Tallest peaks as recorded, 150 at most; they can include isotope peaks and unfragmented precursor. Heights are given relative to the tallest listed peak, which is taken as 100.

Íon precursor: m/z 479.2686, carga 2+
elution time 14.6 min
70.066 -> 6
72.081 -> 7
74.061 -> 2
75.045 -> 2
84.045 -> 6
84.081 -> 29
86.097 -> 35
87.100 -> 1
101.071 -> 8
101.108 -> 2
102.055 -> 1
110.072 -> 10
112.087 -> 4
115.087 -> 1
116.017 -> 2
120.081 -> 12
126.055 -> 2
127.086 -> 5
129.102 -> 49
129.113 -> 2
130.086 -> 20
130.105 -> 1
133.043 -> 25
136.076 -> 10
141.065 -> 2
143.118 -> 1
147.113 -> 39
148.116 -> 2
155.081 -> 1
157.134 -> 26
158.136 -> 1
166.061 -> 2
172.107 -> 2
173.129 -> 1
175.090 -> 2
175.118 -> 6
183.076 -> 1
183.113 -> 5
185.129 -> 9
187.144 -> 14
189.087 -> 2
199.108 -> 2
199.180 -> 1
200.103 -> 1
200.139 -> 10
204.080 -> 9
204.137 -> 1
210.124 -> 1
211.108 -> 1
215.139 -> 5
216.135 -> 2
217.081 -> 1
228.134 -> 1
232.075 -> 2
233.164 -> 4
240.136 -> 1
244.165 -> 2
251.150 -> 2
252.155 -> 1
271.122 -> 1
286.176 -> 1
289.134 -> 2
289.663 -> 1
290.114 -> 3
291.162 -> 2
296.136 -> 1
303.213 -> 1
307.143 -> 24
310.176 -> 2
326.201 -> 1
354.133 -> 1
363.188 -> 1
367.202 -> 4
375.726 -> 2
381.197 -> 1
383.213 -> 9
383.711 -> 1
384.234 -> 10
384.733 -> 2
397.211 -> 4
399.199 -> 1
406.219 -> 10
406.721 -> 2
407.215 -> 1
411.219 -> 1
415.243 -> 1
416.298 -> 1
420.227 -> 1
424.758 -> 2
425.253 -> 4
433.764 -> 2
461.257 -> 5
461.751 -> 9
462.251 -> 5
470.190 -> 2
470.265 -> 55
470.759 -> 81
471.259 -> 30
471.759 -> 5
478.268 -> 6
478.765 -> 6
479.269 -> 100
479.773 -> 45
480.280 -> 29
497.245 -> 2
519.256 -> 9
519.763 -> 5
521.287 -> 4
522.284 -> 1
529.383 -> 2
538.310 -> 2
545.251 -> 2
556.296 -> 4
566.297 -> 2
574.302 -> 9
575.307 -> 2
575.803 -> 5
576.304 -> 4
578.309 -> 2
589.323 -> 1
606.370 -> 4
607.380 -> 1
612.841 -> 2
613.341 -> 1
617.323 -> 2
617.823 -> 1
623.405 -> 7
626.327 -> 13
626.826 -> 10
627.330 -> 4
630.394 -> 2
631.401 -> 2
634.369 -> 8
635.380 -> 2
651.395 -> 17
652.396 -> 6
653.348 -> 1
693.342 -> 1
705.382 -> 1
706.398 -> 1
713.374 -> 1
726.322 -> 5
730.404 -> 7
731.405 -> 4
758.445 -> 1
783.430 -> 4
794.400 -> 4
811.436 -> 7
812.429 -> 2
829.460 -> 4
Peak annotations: 147.113 = y1, 307.143 = y2, 420.227 = y3, 574.302 = y5, 730.404 = y6, 829.460 = y7, 415.243 = y7²⁺, 228.134 = b2, 384.234 = b3, 538.310 = b5, 651.395 = b6, 326.201 = b6²⁺, 811.436 = b7, 406.219 = b7²⁺, 129.102 = y1-H2O, 130.086 = y1-NH3, 289.134 = y2-H2O, 290.114 = y2-NH3, 713.374 = y6-NH3, 210.124 = b2-H2O, 211.108 = b2-NH3, 521.287 = b5-NH3, 634.369 = b6-NH3, 794.400 = b7-NH3, 397.211 = b7-H2O²⁺, 101.071 = a1, 200.139 = a2, 783.430 = a7, 470.265 = parent-H2O²⁺, 470.759 = parent-NH3²⁺, 479.269 = parent²⁺, 127.086 = int(PG-CO), 155.081 = int(PG), 70.066 = P immonium, 72.081 = V immonium, 84.045 = Q-NH3 immonium, 84.081 = K-NH3 immonium, 86.097 = L/I immonium, 101.108 = K immonium, 112.087 = R-NH3 immonium, 129.113 = R immonium, 133.043 = C(cam) immonium, 87.100 = L/I immonium 13C, 130.105 = y1-H2O 13C, 148.116 = y1 13C, 406.721 = b7²⁺ 13C, 471.259 = parent-NH3²⁺ 13C, 471.759 = parent-NH3²⁺ 13C2, 479.773 = parent²⁺ 13C, 480.280 = parent²⁺ 13C2, 575.307 = y5 13C, 652.396 = b6 13C, 731.405 = y6 13C
Matches:
1) QVRPGLC(cam)K [99%]
Modified residues: carbamidomethylation on C7
Molecular formula: C40H72N14O11S
Precursor mass error: +0.1 ppm
Bonds covered: 6 of 7
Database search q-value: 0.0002
Neutral mass: 956.523 Da
Order not fixed by the main ion series: P4-G5

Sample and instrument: The digest was prepared with trypsin.